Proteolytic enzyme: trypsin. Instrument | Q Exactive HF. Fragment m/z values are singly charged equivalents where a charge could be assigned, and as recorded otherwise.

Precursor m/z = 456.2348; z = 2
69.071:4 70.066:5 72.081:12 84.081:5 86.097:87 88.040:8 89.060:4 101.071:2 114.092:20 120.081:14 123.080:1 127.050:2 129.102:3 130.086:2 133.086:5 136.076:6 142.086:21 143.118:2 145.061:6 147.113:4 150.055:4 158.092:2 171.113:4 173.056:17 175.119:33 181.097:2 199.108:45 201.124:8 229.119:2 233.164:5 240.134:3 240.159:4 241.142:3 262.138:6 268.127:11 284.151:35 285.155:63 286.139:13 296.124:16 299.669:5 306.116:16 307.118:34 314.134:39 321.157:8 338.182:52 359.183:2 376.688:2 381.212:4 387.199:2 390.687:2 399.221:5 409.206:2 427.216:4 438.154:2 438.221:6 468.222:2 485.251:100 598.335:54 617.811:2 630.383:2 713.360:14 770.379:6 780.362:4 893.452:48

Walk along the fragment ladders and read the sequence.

Neutral precursor mass: 910.455 Da, from m/z 456.2348 at charge 2+.

y series read C-terminus first; origin at water plus a proton (19.018):
y1 175.119: +156.101 = R
y2 338.182: +163.063 = Y
y3 485.251: +147.069 = F
y4 598.335: +113.084 = L/I
y5 713.360: +115.025 = D
y6 770.379: +57.019 = G
MH+ minus the last y ion: 141.08 = L/I with the terminal +27.99

b series, reading in from the N-terminus, initial value a proton (1.007):
b1 142.086: +141.079 = L/I with the terminal +27.99
b2 199.108: +57.022 = G
b3 314.134: +115.026 = D
b4 427.216: +113.082 = L/I
From the last b ion up to MH+ less water: 466.24 = a gap that this step does not resolve

Sequence matched: [Formyl]-LGDLFYR (theoretical mass 910.455 Da). These steps cannot tell L from I.

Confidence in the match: 90%
Annotated peaks: 86.10 (imm(L/I)); 88.04 (imm(D)); 114.09 (a1); 120.08 (imm(F)); 136.08 (imm(Y)); 142.09 (b1); 145.06 (GD-CO internal); 158.09 (y1-NH3); 171.11 (a2); 173.06 (GD internal); 175.12 (y1); 181.10 (b2-H2O); 199.11 (b2); 201.12 (DL-CO internal); 229.12 (DL internal); 286.14 (a3); 296.12 (b3-H2O); 299.67 (y4^2+); 314.13 (b3); 321.16 (y2-NH3); 338.18 (y2); 376.69 (y6-H2O^2+); 399.22 (a4); 409.21 (b4-H2O); 427.22 (b4); 468.22 (y3-NH3); 485.25 (y3); 598.34 (y4); 713.36 (y5); 770.38 (y6)